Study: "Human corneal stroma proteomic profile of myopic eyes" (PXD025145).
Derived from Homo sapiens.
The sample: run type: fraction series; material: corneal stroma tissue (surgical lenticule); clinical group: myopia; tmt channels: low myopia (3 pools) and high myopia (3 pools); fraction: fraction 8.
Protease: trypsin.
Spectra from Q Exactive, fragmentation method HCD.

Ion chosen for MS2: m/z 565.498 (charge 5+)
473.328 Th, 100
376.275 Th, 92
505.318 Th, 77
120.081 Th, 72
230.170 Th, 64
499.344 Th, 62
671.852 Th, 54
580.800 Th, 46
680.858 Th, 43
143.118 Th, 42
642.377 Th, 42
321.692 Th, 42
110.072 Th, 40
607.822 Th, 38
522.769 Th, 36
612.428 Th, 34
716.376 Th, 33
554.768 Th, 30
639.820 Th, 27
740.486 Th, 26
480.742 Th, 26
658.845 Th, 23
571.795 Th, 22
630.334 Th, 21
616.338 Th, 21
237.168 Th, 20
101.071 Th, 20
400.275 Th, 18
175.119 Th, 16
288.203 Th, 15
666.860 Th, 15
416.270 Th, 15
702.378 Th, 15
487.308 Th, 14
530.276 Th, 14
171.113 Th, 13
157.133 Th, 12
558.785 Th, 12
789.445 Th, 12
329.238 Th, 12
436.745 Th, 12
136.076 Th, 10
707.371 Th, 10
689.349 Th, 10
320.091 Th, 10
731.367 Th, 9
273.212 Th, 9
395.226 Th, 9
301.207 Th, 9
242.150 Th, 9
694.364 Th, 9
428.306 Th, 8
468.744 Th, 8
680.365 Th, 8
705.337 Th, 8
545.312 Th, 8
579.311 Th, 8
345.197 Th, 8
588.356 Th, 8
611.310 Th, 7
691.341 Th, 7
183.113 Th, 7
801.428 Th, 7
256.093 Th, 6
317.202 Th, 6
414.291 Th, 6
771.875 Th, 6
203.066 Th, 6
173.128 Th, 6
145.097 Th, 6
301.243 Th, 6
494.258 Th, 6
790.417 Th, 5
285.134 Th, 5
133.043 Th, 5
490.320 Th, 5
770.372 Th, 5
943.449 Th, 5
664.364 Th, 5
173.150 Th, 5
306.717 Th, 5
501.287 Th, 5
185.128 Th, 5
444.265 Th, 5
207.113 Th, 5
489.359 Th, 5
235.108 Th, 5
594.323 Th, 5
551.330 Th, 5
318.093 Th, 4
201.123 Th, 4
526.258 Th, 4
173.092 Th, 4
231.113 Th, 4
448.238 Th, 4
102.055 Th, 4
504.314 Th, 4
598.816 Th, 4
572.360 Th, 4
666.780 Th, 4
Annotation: y1 (376.28); y2 (505.32); y3 (642.38); y3++ (321.69); y4 (789.45); y4++ (395.23); y5++ (468.74); y6++ (526.26); y7++ (554.77); y8++ (611.31); y9++ (639.82); b1 (301.21); b2 (414.29); b4 (689.35); b6++ (480.74); b7++ (530.28); b8++ (580.80); b9++ (630.33); b10++ (680.86); b11++ (716.38); b13++ (801.43); y2-H2O (487.31); y5-CH4SO++ (436.75); y6-CH4SO++ (494.26); y7-CH4SO++ (522.77); y8-CH4SO++ (579.31); y9-CH4SO++ (607.82); b6-NH3 (943.45); b8-H2O++ (571.80); b10-H2O++ (671.85); b11-H2O++ (707.37); a1 (273.21); internal IG-CO (143.12); internal TA-CO (145.10); internal AI-CO (157.13); internal IG (171.11); internal TA (173.09); internal VT-CO (173.13); internal VT-H2O (183.11); internal AI (185.13); internal VT (201.12); internal AIG (242.15); internal FH (285.13); internal GDM(ox) (320.09); E immonium (102.06); H immonium (110.07); F immonium (120.08); C(cam) immonium (133.04); tag ion (230.17)
First choice: (tmt)-ALC(cam)DRDVTVTAIGIGDM(ox)FHEK(tmt) as its M+1 isotope, probability 0.99
Modifications: a TMT 6/10/11-plex tag on the N-terminus, carbamidomethylation on C3, oxidation on M17 and a TMT 6/10/11-plex tag on K21
Elemental formula: C116[13C]8H202N30[15N]2O38S2
Theoretical neutral mass: 2821.4508 Da
Explained intensity: 63%
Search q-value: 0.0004
Taxon: Homo sapiens
Order not shown by the fragments: C3-D4, R5-D6